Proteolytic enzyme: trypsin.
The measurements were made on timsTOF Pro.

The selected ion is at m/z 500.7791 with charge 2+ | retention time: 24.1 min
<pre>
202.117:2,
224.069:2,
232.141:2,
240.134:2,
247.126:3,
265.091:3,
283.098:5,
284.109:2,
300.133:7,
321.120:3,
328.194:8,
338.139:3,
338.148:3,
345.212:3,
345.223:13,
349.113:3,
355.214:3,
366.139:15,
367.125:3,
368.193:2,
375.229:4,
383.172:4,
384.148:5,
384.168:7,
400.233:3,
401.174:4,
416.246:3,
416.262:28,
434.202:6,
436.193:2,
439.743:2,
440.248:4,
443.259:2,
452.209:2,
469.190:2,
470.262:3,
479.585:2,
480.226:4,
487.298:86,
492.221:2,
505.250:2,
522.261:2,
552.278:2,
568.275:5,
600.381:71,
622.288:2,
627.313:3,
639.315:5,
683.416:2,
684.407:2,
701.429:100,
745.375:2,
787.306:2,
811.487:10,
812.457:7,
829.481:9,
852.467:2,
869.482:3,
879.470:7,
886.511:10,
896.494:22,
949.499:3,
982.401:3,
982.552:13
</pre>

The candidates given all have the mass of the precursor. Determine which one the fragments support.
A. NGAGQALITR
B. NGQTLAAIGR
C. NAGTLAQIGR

Selected: B, NGQTLAAIGR.

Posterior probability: 0.99
Ions assigned:
y2	232.141
y3	345.223
y4	416.262
y5	487.298
y6	600.381
y7	701.429
y8	829.481
y9	886.511
b3	300.133
b4	401.174
y3-NH3	328.194
y7-H2O	683.416
y7-NH3	684.407
y8-H2O	811.487
y8-NH3	812.457
y9-NH3	869.482
b4-H2O	383.172
b4-NH3	384.148
b6-NH3	568.275
b7-NH3	639.315